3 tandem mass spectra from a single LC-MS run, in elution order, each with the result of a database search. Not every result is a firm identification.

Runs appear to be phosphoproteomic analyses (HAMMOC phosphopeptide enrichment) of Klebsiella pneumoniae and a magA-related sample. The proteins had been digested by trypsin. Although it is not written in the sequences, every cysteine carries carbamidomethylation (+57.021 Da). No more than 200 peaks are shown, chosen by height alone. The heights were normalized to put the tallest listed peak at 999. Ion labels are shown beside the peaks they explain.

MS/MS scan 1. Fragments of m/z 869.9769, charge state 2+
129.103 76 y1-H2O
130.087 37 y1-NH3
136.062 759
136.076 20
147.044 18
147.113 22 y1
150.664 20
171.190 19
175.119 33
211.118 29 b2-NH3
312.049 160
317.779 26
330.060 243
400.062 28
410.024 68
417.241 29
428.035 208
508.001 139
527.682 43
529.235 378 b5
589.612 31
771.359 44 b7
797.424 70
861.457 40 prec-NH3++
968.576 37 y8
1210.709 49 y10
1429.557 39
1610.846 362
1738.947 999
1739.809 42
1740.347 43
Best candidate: ARGEDIEPLRLEVNK [weak]

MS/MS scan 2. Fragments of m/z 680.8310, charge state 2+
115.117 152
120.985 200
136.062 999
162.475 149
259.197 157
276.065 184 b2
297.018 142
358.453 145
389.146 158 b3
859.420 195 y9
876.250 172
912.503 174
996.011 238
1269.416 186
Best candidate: DCLIVGGGDVAER [weak] or DCLLVGGGDVAER [weak]

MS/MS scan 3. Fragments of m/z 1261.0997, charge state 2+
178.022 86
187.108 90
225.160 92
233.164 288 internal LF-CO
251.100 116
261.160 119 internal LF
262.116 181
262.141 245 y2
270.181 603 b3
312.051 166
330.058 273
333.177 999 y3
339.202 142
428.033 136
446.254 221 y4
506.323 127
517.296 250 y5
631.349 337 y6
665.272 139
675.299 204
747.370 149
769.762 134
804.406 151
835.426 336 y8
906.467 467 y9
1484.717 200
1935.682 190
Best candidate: GVLFNSGEFSGLDYEAGFNAIADK [strong]